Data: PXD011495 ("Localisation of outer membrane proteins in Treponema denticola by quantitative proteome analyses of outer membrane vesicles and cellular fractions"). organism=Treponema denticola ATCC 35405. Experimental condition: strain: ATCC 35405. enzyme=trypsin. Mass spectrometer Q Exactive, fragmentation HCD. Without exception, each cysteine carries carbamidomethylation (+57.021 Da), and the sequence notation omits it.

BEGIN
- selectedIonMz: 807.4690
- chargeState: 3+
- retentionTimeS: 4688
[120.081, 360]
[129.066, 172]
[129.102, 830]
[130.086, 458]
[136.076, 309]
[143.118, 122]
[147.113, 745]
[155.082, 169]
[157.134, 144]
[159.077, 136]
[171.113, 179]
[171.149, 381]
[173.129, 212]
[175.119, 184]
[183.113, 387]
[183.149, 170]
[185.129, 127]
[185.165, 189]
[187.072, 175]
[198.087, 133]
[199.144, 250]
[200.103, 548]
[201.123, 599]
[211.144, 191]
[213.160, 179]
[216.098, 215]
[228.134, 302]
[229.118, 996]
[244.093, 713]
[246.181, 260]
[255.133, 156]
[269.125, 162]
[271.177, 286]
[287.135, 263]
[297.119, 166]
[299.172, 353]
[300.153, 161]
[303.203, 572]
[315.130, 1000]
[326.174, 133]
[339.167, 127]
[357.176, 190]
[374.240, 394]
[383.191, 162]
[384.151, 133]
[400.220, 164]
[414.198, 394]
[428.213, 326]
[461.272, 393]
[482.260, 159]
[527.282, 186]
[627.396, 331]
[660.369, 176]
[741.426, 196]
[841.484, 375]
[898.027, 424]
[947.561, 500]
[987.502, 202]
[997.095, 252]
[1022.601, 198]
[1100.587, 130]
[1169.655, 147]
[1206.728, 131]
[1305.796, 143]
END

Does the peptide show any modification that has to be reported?
No, nothing to report.

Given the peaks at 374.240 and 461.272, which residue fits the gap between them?
Measured gap 87.032 versus residue mass 87.032: a match to serine (S).

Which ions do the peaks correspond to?
147.11  y1
246.18  y2
303.20  y3
374.24  y4
461.27  y5
660.37  y7
1169.66  y12
741.43  y15^2
841.48  y17^2
898.03  y18^2
947.56  y19^2
997.10  y20^2
229.12  b2
300.15  b3
357.18  b4
428.21  b5
527.28  b6
129.10  y1-H2O
130.09  y1-NH3
339.17  b4-H2O
201.12  a2
400.22  a5
198.09  SAG-H2O internal
200.10  AGA internal
216.10  SAG internal
228.13  GAV internal
244.09  DAG internal
269.13  AQS-H2O internal
287.14  AQS internal
299.17  AGAV internal
315.13  DAGA internal

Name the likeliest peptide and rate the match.
LDAGAVVLSLGVRPEVALAQSAGVK (firm, 99%)